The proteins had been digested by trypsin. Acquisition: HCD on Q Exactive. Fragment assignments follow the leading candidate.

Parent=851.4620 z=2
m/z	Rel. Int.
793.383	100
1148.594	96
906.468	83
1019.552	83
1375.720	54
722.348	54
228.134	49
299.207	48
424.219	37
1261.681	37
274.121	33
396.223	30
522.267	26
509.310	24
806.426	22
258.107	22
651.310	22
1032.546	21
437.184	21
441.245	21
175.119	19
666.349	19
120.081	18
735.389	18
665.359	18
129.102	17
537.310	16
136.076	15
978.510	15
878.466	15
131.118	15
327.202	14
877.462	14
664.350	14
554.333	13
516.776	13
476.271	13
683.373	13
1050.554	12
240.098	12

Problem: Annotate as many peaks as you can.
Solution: 793.383 (y7) | 1148.594 (y10) | 906.468 (y8) | 1019.552 (y9) | 1375.720 (y12) | 722.348 (y6) | 228.134 (b3) | 299.207 (a4) | 424.219 (b5-NH3) | 1261.681 (y11) | 522.267 (y4) | 651.310 (y5) | 441.245 (b5) | 175.119 (y1) | 666.349 (b7-NH3) | 120.081 (immonium F) | 665.359 (b7-H2O) | 327.202 (b4) | 554.333 (b6) | 683.373 (b7)

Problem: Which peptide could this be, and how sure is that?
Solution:
  LGGVNLELLAAEAFER: 99%
Probable co-eluting peptide: LC(cam)YVALDFEQEMATAAASTSLEK, charge 3, m/z 850.07; its peaks: 274.121 (b2) | 437.184 (b3) | 476.271 (y4) | 664.350 (y6) | 735.389 (y7) | 806.426 (y8) | 877.462 (y9) | 978.510 (y10)